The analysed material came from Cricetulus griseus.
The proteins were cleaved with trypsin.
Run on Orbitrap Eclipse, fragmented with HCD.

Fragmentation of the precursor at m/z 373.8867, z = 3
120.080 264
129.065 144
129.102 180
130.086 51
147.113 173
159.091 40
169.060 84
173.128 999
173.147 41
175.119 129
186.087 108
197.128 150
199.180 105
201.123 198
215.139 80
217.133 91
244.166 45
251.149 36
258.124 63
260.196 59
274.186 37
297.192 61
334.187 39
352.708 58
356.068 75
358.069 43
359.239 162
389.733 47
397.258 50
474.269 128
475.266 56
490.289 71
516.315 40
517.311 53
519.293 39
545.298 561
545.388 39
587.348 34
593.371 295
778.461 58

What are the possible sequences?
ELVGQPVHLK
ID confidence: near certain, 99%
Other possibilities: none

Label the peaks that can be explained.
y1-18 129.10
y1-17 130.09
y1 147.11
a2 215.14
y2 260.20
y5^2 297.19
y6-17^2 352.71
y7^2 389.73
y3 397.26
y5 593.37
y7 778.46